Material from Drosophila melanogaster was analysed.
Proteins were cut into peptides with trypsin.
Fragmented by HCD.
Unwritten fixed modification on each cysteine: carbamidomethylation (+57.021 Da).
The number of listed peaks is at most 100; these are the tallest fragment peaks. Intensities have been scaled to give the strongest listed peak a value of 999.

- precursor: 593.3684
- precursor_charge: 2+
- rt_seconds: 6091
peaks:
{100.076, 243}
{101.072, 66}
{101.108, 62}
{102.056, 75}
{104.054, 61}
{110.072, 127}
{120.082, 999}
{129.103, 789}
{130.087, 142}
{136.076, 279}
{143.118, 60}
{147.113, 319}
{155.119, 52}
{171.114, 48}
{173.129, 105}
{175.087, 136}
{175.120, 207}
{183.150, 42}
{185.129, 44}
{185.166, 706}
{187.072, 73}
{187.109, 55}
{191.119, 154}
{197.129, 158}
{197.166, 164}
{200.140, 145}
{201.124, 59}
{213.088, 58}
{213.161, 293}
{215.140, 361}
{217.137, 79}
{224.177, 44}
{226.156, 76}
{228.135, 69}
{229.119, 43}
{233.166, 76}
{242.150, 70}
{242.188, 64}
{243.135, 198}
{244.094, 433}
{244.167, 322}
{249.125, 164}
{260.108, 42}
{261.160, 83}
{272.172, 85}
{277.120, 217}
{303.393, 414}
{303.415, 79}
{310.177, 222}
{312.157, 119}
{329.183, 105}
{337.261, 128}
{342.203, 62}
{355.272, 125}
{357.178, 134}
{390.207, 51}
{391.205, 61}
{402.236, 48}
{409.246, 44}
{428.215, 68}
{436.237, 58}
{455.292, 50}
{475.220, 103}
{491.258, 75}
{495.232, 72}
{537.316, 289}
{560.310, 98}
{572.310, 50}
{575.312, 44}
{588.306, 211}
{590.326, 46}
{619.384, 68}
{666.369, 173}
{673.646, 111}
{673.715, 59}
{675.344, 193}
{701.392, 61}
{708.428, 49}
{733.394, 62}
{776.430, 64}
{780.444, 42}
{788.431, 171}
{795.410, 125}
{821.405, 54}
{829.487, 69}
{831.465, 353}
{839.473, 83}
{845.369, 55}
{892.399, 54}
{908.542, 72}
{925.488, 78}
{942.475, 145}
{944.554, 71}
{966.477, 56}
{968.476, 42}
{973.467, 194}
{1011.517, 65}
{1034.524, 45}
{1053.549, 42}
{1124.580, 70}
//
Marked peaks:
y1-H2O: 129.10
y7: 831.47
y2: 244.17
y1: 147.11
imm(Y): 136.08
y1-NH3: 130.09
b3-H2O: 337.26
b3: 355.27
y2-H2O: 226.16
y8: 944.55
b7: 829.49
y5: 619.38
b2: 242.19
a1: 101.11
b2-H2O: 224.18
Proposed sequence: KLIPDVYLPK
Reliability: 0.99
Mods: none; Calculated mass: 1184.7169 Da; Bond coverage: 6 of 9; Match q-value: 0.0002; From protein: FI11325p (Dmel\CG5567, Q9VVL5); Residues: 305-314; Neutral mass: 1184.722 Da; Stretches of unproven order: K1-L2, P4-D5, V6-Y7